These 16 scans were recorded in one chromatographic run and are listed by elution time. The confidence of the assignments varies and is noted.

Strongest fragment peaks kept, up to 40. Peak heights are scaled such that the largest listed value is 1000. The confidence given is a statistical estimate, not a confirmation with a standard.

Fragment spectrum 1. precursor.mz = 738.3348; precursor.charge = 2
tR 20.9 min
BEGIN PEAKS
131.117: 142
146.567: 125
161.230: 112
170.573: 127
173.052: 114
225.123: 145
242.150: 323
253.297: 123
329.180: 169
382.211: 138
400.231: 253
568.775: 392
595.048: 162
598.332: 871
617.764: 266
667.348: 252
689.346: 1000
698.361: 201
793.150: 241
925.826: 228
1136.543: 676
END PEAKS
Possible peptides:
1. LQSASSHS[Phospho]PTPQR	fairly confident
Protein match: Dynamin-2 (DNM2, P50570)
Protein's organism: Homo sapiens
Precursor neutral mass: 1474.655 Da
Peptide ends: one end was not made by the enzyme
Order not fixed by the main ion series: L1-Q2, A4-S8, P9-T10, P11-R13
Annotation: 689.346 = prec-H3PO4++, 598.332 = y5, 1136.543 = y11-H3PO4, 568.775 = y11-H3PO4++, 242.150 = b2, 617.764 = y11++, 400.231 = y3, 667.348 = y6-H3PO4, 329.180 = b3, 225.123 = b2-NH3, 382.211 = b4-H2O

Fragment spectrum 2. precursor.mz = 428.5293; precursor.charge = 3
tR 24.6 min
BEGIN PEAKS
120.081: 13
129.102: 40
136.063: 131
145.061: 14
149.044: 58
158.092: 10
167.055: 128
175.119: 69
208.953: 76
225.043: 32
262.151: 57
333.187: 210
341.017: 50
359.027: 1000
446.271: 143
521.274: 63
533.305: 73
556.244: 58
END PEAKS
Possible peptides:
1. GSGRES[Phospho]PSLASR	fairly confident
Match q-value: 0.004
Protein match: Ataxin-2-like protein (ATXN2L, Q8WWM7)
Protein's organism: Homo sapiens
Precursor neutral mass: 1282.566 Da
Peptide ends: one end was not made by the enzyme
Order not fixed by the main ion series: G1-S2, G3-P7
Annotation: 333.187 = y3, 446.271 = y4, 533.305 = y5, 175.119 = y1, 521.274 = y10-H3PO4++, 556.244 = b6-H3PO4, 262.151 = y2, 145.061 = b2, 158.092 = y1-NH3

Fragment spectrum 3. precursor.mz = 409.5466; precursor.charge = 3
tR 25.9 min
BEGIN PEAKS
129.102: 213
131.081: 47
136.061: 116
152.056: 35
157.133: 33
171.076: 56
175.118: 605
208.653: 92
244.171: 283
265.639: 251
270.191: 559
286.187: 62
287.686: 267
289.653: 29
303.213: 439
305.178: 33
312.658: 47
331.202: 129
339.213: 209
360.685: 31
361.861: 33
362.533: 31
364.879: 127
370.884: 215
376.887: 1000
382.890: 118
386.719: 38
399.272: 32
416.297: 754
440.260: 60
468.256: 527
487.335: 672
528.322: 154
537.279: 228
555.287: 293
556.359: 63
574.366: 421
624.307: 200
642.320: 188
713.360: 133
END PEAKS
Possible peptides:
1. S[Phospho]VSIWSALKR	tentative
2. SVS[Phospho]IWSALKR	tentative
Protein match: Serine/threonine-protein kinase WNK2 (WNK2, Q9Y3S1)
Protein's organism: Homo sapiens
Precursor neutral mass: 1225.618 Da
Annotation, assuming the first: 376.887 = prec-H3PO4+++, 416.297 = y3, 487.335 = y4, 175.118 = y1, 303.213 = y2, 574.366 = y5, 555.287 = b5-H3PO4, 244.171 = y4++, 287.686 = y5++, 642.320 = b6-H3PO4, 713.360 = b7-H3PO4, 208.653 = y3++, 556.359 = y5-H2O, 286.187 = y2-NH3, 399.272 = y3-NH3

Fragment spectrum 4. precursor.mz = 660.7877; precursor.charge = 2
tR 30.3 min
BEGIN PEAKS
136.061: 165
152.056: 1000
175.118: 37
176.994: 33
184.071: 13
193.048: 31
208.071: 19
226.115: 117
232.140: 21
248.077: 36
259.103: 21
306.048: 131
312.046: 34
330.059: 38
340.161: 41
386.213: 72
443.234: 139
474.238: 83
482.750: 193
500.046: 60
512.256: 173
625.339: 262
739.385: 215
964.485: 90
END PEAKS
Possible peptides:
1. GSGGPQNLS[Phospho]GPGGR	confident
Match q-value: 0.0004
Protein match: Nonsense-mediated mRNA decay factor SMG9 (SMG9, Q9H0W8)
Protein's organism: Homo sapiens
Precursor neutral mass: 1319.561 Da
Peptide ends: one end was not made by the enzyme
Order not fixed by the main ion series: G1-G4, P5-S9, P11-G12
Annotation: 625.339 = y7-H3PO4, 739.385 = y8-H3PO4, 482.750 = y10-H3PO4++, 512.256 = y6-H3PO4, 443.234 = y5, 964.485 = y10-H3PO4, 386.213 = y4, 340.161 = int(PQN), 175.118 = y1, 259.103 = b4, 232.140 = y2, 184.071 = b3-H2O

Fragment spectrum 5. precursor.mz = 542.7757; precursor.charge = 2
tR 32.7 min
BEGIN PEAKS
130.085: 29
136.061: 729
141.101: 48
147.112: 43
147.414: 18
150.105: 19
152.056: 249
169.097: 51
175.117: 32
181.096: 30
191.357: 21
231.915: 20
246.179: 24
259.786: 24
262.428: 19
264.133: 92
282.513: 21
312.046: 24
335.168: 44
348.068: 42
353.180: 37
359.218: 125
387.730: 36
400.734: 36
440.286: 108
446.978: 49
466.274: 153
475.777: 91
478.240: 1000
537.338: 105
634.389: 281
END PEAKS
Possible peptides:
1. APTT[Phospho]PPPPVK	fairly confident
2. APT[Phospho]TPPPPVK	doubtful
Protein match: NCK-interacting protein with SH3 domain (NCKIPSD, Q9NZQ3)
Protein's organism: Homo sapiens
Precursor neutral mass: 1083.537 Da
Peptide ends: one end was not made by the enzyme
Order not fixed by the main ion series: A1-P2, T3-T4
Annotation, assuming the first: 634.389 = y6, 359.218 = y7-H3PO4++, 440.286 = y4, 537.338 = y5, 169.097 = b2, 141.101 = a2, 147.112 = y1, 353.180 = b4-H3PO4, 130.085 = y1-NH3, 246.179 = y2

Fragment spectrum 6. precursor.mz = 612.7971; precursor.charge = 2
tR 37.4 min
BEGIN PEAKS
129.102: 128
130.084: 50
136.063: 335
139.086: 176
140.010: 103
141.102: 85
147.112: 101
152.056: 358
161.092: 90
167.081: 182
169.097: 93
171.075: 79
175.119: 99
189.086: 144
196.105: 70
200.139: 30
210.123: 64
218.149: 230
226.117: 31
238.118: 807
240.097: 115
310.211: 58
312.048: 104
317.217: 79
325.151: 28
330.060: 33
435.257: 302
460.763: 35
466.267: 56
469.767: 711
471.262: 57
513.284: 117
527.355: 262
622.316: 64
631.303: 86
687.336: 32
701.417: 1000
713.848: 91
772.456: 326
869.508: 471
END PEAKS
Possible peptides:
1. TSS[Phospho]PASSPLVAK	confident
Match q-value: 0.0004
Protein match: Ribosomal RNA processing protein 1 homolog B (RRP1B, Q14684)
Protein's organism: Homo sapiens
Precursor neutral mass: 1223.580 Da
Peptide ends: one end was not made by the enzyme
Order not fixed by the main ion series: T1-S2, P8-L9
Annotation: 701.417 = y7, 469.767 = y10-H3PO4++, 869.508 = y9, 772.456 = y8, 435.257 = y9++, 527.355 = y5, 218.149 = y2, 189.086 = b2, 129.102 = y1-H2O, 513.284 = y11-H3PO4++, 147.112 = y1, 169.097 = int(PA), 161.092 = a2, 141.102 = int(PA-CO), 317.217 = y3, 171.075 = b2-H2O, 310.211 = int(PLV), 130.084 = y1-NH3, 200.139 = y2-H2O

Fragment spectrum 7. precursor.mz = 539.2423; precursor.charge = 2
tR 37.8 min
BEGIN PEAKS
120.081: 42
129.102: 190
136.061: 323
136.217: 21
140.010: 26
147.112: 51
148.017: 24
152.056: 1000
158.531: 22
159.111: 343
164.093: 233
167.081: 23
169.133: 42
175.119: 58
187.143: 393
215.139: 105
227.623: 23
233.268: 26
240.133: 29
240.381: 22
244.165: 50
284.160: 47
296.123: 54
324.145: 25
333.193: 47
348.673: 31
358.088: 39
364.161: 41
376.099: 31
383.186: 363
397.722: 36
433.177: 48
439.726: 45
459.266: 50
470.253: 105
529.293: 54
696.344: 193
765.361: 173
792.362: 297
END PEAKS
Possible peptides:
1. TLS[Phospho]PEHWK	confident
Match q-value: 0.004
Protein match: Chromosome alignment-maintaining phosphoprotein 1 (CHAMP1, Q96JM3)
Protein's organism: Homo sapiens
Precursor neutral mass: 1076.470 Da
Peptide ends: one end was not made by the enzyme
Order not fixed by the main ion series: T1-L2, P4-E5
Annotation: 187.143 = a2, 383.186 = y6-H3PO4++, 696.344 = y5, 129.102 = y1-H2O, 765.361 = y6-H3PO4, 470.253 = y3, 215.139 = b2, 147.112 = y1, 284.160 = b3-H3PO4, 333.193 = y2, 439.726 = y7-H3PO4++, 364.161 = int(PEH), 348.673 = y5++

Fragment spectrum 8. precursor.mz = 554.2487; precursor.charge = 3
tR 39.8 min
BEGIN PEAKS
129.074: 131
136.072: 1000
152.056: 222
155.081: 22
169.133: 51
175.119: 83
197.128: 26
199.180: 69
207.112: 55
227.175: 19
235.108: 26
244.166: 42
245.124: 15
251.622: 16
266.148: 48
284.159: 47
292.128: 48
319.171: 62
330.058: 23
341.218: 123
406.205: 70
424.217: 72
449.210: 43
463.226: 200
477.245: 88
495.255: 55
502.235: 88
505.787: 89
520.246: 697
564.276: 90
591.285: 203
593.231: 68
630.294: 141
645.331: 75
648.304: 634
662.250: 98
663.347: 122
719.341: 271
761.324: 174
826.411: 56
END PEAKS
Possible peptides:
1. PVSS[Phospho]AASVYAGAGGSGSR	fairly confident
2. PVS[Phospho]SAASVYAGAGGSGSR	doubtful
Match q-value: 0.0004
Protein match: Keratin, type I cytoskeletal 18 (KRT18, P05783)
Protein's organism: Homo sapiens
Precursor neutral mass: 1659.724 Da
Order not fixed by the main ion series: P1-V2, S4-A6, S7-Y9, G16-S17
Annotation, assuming the first: 520.246 = y6, 648.304 = y8, 719.341 = y9, 591.285 = y7, 463.226 = y5, 761.324 = b8-H2O, 630.294 = y8-H2O, 662.250 = b7-H2O, 502.235 = y6-H2O, 175.119 = y1, 424.217 = b5-H3PO4, 406.205 = y4, 593.231 = b6, 319.171 = y3, 207.112 = int(YA-CO), 495.255 = b6-H3PO4, 169.133 = a2, 292.128 = int(YAG), 266.148 = b3-H2O, 284.159 = b3, 235.108 = int(YA), 197.128 = b2, 251.622 = y6-H2O++, 245.124 = y2-NH3

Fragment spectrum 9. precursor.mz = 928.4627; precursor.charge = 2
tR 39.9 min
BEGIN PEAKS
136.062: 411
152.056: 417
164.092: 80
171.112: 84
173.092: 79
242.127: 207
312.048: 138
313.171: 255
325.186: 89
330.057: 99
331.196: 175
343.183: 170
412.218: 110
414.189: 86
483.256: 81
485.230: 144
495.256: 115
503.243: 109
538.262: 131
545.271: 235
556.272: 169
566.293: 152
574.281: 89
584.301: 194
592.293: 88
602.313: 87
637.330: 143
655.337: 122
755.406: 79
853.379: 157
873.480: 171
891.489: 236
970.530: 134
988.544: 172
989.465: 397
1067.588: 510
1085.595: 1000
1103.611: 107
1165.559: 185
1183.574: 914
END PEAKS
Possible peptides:
1. AVATSTAAPPPPSS[Phospho]PLPSK	leaning
2. AVATSTAAPPPPS[Phospho]SPLPSK	doubtful
Protein match: Ubiquitin-associated protein 2-like (UBAP2L, Q14157)
Protein's organism: Homo sapiens
Precursor neutral mass: 1854.911 Da
Annotation, assuming the first: 1085.595 = y11-H3PO4, 1183.574 = y11, 989.465 = y9, 891.489 = y9-H3PO4, 584.301 = b7-H2O, 1165.559 = y11-H2O, 331.196 = y3, 988.544 = y10-H3PO4, 655.337 = b8-H2O, 412.218 = b5-H2O, 325.186 = b4-H2O, 592.293 = y11++, 602.313 = b7, 171.112 = b2, 173.092 = int(AT)

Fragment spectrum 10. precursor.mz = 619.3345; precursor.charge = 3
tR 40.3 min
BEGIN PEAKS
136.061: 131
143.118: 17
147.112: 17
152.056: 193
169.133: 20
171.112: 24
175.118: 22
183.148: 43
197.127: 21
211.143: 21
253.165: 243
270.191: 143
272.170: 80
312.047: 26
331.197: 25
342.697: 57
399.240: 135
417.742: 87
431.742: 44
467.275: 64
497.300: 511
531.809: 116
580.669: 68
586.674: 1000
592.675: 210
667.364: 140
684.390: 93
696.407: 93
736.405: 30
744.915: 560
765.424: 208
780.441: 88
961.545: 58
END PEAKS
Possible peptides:
1. LRPITDS[Phospho]PVLGAQRPR	confident
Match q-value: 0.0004
Protein match: Methionine adenosyltransferase 2 subunit beta (MAT2B, Q9NZL9)
Protein's organism: Homo sapiens
Precursor neutral mass: 1854.982 Da
Peptide ends: one end was not made by the enzyme
Order not fixed by the main ion series: L1-R2, P3-D6, P8-V9, G11-R14
Annotation: 586.674 = prec-H3PO4+++, 744.915 = y14-H3PO4++, 497.300 = y9++, 253.165 = b2-NH3, 765.424 = b7-H3PO4, 270.191 = b2, 667.364 = y6-NH3, 399.240 = y7++, 531.809 = y10-H3PO4++, 684.390 = y6, 696.407 = b6, 780.441 = y7-NH3, 272.170 = y2, 961.545 = b9-H3PO4, 342.697 = y6++, 431.742 = b8-H3PO4++, 183.148 = int(PI-CO), 171.112 = int(LG), 175.118 = y1, 197.127 = int(PV), 211.143 = int(PI), 169.133 = int(PV-CO), 143.118 = int(LG-CO)

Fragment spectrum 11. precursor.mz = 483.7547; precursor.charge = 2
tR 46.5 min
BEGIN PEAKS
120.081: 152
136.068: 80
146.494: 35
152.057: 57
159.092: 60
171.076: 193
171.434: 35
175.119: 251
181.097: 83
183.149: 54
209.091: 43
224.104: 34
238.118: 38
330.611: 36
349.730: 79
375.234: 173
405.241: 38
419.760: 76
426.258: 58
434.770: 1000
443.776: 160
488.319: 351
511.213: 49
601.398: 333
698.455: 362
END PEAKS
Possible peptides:
1. ST[Phospho]PLLTVR	tentative
2. S[Phospho]TPLLTVR	tentative
Protein match: Eukaryotic translation initiation factor 2A (EIF2A, Q9BY44)
Protein's organism: Homo sapiens
Precursor neutral mass: 965.495 Da
Annotation, assuming the first: 434.770 = prec-H3PO4++, 698.455 = y6, 488.319 = y4, 601.398 = y5, 175.119 = y1, 171.076 = b2-H3PO4, 375.234 = y3, 349.730 = y6++

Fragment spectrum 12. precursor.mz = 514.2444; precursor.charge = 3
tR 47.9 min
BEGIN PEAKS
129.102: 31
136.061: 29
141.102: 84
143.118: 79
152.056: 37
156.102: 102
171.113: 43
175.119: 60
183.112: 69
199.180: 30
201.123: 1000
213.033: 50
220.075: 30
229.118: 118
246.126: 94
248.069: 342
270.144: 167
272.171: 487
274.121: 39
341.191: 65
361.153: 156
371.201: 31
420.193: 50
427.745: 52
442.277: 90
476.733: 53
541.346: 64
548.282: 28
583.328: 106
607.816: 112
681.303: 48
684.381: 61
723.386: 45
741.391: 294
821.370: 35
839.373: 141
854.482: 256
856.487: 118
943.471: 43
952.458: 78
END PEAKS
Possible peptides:
1. DISC[Carbamidomethyl]ILGTGGKS[Phospho]PR	confident
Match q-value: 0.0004
Protein match: Nuclear pore complex protein Nup107 (NUP107, P57740)
Protein's organism: Homo sapiens
Precursor neutral mass: 1539.711 Da
Peptide ends: one end was not made by the enzyme
Order not fixed by the main ion series: D1-I2, S3-I5, G7-T8, G9-S12
Annotation: 201.123 = a2, 272.171 = y2, 248.069 = int(SC[Carbamidomethyl]), 741.391 = y8-H3PO4, 854.482 = y9-H3PO4, 361.153 = int(ISC[Carbamidomethyl]), 839.373 = y8, 229.118 = b2, 607.816 = y12-H3PO4++, 583.328 = y6-H3PO4, 246.126 = int(C[Carbamidomethyl]I-CO), 143.118 = int(LG-CO), 952.458 = y9, 341.191 = y3-H3PO4, 684.381 = y7-H3PO4, 175.119 = y1, 476.733 = y9++, 427.745 = y9-H3PO4++, 420.193 = y8++, 681.303 = y6, 171.113 = int(LG), 274.121 = int(C[Carbamidomethyl]I), 821.370 = y8-H2O, 371.201 = y8-H3PO4++, 220.075 = int(SC[Carbamidomethyl]-CO)

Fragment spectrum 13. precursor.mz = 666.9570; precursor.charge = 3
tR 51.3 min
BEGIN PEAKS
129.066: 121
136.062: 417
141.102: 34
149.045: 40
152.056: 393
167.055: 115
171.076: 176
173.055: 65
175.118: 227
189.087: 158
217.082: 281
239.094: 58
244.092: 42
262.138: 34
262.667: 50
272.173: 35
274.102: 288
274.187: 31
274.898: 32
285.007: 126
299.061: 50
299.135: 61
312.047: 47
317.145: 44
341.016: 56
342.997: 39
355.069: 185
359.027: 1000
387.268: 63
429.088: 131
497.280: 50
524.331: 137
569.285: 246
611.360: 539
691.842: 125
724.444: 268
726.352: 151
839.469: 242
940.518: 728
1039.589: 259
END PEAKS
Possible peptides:
1. TDGASSS[Phospho]NC[Carbamidomethyl]VTDISHLVR	leaning
2. TDGAS[Phospho]SSNC[Carbamidomethyl]VTDISHLVR	doubtful
3. TDGASS[Phospho]SNC[Carbamidomethyl]VTDISHLVR	doubtful
Protein match: Nuclear autoantigenic sperm protein (NASP, P49321)
Protein's organism: Homo sapiens
Precursor neutral mass: 1997.849 Da
Annotation, assuming the first: 940.518 = y8, 611.360 = y5, 274.102 = b3, 217.082 = b2, 724.444 = y6, 1039.589 = y9, 839.469 = y7, 175.118 = y1, 189.087 = a2, 524.331 = y4, 691.842 = y12-H3PO4++, 129.066 = int(GA), 173.055 = int(DG), 387.268 = y3, 262.667 = y4++, 244.092 = int(DGA), 274.187 = y2

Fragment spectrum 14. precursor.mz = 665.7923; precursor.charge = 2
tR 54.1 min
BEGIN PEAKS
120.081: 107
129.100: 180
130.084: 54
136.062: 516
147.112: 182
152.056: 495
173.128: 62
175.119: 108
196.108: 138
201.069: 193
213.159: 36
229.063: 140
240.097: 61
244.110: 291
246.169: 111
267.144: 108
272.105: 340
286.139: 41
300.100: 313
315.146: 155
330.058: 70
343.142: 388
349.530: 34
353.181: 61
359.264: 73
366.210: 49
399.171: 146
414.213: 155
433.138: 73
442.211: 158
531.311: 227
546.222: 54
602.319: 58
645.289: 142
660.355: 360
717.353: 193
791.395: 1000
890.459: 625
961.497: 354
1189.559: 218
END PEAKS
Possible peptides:
1. AS[Phospho]MAVMEGDLVK	confident
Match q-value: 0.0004
Protein match: Rho GTPase-activating protein 17 (ARHGAP17, Q68EM7)
Protein's organism: Homo sapiens
Precursor neutral mass: 1329.570 Da
Peptide ends: one end was not made by the enzyme
Order not fixed by the main ion series: A1-M3, G8-D9, L10-V11
Annotation: 791.395 = y7, 890.459 = y8, 343.142 = b4-H3PO4, 660.355 = y6, 961.497 = y9, 272.105 = b3-H3PO4, 531.311 = y5, 147.112 = y1, 442.211 = b5-H3PO4, 433.138 = int(MEGD), 359.264 = y3, 130.084 = y1-NH3, 286.139 = int(GDL), 213.159 = int(LV)

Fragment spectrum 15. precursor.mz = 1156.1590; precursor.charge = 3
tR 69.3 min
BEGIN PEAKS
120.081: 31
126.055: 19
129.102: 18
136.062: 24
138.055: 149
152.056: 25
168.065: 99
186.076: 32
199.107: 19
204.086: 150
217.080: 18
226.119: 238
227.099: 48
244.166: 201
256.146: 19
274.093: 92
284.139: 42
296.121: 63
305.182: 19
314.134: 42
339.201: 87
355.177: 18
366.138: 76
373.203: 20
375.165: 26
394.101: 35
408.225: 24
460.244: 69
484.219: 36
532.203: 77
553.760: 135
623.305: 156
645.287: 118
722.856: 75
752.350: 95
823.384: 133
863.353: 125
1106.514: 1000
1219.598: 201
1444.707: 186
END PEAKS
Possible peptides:
1. SEGFELY[Phospho]NNSTQN[Deamidated]GSPESPQLPWAEYSEPK	tentative
2. SEGFELYNNSTQNGS[Phospho]PESPQLPWAEYSEPK picked at isotope +1	doubtful
3. SEGFELY[Phospho]N[Deamidated]NSTQNGSPESPQLPWAEYSEPK	doubtful
4. SEGFELY[Phospho]NN[Deamidated]STQNGSPESPQLPWAEYSEPK	doubtful
Precursor neutral mass: 3465.455 Da
Annotation, assuming the first: 1106.514 = y9, 226.119 = int(PQ), 244.166 = y2, 1219.598 = y10, 1444.707 = y12, 623.305 = y5, 553.760 = y9++, 823.384 = y7, 645.287 = b6-H2O, 752.350 = y6, 339.201 = int(PQL), 532.203 = b5-H2O, 722.856 = y12++, 460.244 = y4, 296.121 = int(SPE-H2O), 284.139 = int(PW), 314.134 = int(SPE), 484.219 = int(PWAE), 120.081 = imm. F, 373.203 = y3, 256.146 = int(PW-CO), 129.102 = y1-H2O, 217.080 = b2, 355.177 = int(PWA)

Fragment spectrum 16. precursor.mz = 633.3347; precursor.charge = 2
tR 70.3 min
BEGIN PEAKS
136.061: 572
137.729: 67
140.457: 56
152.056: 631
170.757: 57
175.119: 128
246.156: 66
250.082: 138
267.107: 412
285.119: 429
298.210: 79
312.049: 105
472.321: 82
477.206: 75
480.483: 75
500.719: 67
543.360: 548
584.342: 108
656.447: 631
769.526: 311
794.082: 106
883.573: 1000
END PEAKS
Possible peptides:
1. SS[Phospho]QNLLALLAR	tentative
2. S[Phospho]SQNLLALLAR	tentative
Protein match: Serine/threonine-protein kinase ULK1 (ULK1, O75385)
Protein's organism: Homo sapiens
Precursor neutral mass: 1264.655 Da
Annotation, assuming the first: 883.573 = y8, 656.447 = y6, 543.360 = y5, 285.119 = b3-H3PO4, 769.526 = y7, 175.119 = y1, 584.342 = prec-H3PO4++, 472.321 = y4, 246.156 = y2

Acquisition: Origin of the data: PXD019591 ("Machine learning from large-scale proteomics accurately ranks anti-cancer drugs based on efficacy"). Species: Homo sapiens. Sample details: material: cancer cell line. enzyme=trypsin. Instrument used: Q Exactive Plus.